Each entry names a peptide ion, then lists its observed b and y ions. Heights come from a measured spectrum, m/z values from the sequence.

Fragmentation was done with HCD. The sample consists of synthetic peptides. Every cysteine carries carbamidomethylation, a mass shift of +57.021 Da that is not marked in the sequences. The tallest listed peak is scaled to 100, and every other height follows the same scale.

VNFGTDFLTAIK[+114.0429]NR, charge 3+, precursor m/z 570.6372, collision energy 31
* 175.119 7 <y1>
* 214.119 50 <b2>
* 266.154 1 <y3^2>
* 289.162 18 <y2>
* 322.696 10 <y4^2>
* 358.214 7 <y5^2>
* 361.187 5 <b3>
* 408.738 8 <y6^2>
* 418.208 1 <b4>
* 465.280 2 <y7^2>
* 531.300 61 <y3>
* 538.814 3 <y8^2>
* 596.328 2 <y9^2>
* 634.283 6 <b6>
* 644.384 58 <y4>
* 646.852 2 <y10^2>
* 675.362 6 <y11^2>
* 711.375 2 <b12^2>
* 715.421 65 <y5>
* 748.896 12 <y12^2>
* 781.352 7 <b7>
* 805.918 3 <y13^2>
* 816.469 100 <y6>
* 894.436 2 <b8>
* 929.553 28 <y7>
* 1066.520 1 <b10>
* 1076.621 8 <y8>
* 1191.648 4 <y9>
* 1292.696 1 <y10>
* 1349.717 3 <y11>

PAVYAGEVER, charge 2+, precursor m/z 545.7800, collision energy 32
* 169.097 100 <b2>
* 175.119 9 <y1>
* 268.166 40 <b3>
* 304.162 1 <y2>
* 403.230 13 <y3>
* 412.201 1 <y7^2>
* 431.229 7 <b4>
* 502.266 3 <b5>
* 532.273 2 <y4>
* 589.294 32 <y5>
* 660.331 49 <y6>
* 823.394 82 <y7>
* 922.463 52 <y8>
* 993.500 31 <y9>

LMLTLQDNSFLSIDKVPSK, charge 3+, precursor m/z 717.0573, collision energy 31
* 147.113 16 <y1>
* 234.145 12 <y2>
* 245.132 67 <b2>
* 279.684 2 <y5^2>
* 331.198 100 <y3>
* 358.216 9 <b3>
* 393.740 2 <y7^2>
* 430.266 11 <y4>
* 459.264 8 <b4>
* 493.798 2 <y9^2>
* 558.361 8 <y5>
* 667.869 6 <y12^2>
* 673.388 14 <y6>
* 725.383 14 <y13^2>
* 786.472 7 <y7>
* 789.412 26 <y14^2>
* 815.433 2 <b7>
* 845.954 25 <y15^2>
* 873.504 24 <y8>
* 896.478 36 <y16^2>
* 953.020 30 <y17^2>
* 986.588 14 <y9>
* 1018.540 6 <y18^2>
* 1133.656 3 <y10>
* 1220.688 3 <y11>
* 1334.731 3 <y12>
* 1449.758 3 <y13>

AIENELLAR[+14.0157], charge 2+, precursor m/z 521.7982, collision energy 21
* 185.128 61 <b2>
* 189.135 10 <y1>
* 260.172 24 <y2>
* 314.171 18 <b3>
* 373.256 28 <y3>
* 428.214 4 <b4>
* 429.738 35 <y7^2>
* 486.280 9 <y8^2>
* 486.340 30 <y4>
* 557.257 15 <b5>
* 615.382 14 <y5>
* 670.341 6 <b6>
* 729.425 49 <y6>
* 783.425 4 <b7>
* 858.468 100 <y7>